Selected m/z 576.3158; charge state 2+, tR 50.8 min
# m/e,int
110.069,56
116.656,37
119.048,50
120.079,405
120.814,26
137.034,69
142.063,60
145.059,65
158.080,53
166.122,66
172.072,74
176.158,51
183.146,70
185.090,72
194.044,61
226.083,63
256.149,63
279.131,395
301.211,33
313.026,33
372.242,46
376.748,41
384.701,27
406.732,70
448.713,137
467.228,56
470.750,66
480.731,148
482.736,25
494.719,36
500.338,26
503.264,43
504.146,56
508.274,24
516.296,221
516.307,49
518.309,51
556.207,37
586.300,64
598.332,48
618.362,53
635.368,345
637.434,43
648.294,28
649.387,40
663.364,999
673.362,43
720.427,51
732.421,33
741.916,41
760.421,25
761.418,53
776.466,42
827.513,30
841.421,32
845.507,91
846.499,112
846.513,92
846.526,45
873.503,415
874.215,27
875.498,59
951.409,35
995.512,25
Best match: [+229.1629]-AASGFPLPY (95%)
Modified residues: a TMT 6/10/11-plex tag on the N-terminus
Elemental formula: C53[13C]4H83N10[15N]O14
Precursor mass error: -4.8 ppm
Matched intensity: 54%
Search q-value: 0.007
Source protein: Mitochondrial half-size ABC transporter, membrane protein (HaLaN_11827, A0A699Z8Y4)
Position in protein: 160-168
Observed mass: 1150.617 Da
Specificity: one end was not made by the enzyme
What each peak is:
ion	m/z
y2	279.131
b1	301.211
b2	372.242
b4	516.296
b5	663.364
b6	760.421
b7	873.503
a5	635.368
a6	732.421
a7	845.507
int SG	145.059
imm. F	120.079
a7 13C	846.513

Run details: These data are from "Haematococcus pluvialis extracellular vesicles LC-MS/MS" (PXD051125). Experimental condition: organism: Haematococcus pluvialis; material: extracellular vesicles from culture medium; treatment: high light (350 µmol/m2/s) and sodium acetate (45 mM) stress; extract: exosome protein extraction kit, tryptic peptides; method: TMT labelling, HPLC fractionation, LC-MS/MS. Peptides were produced with trypsin as the protease.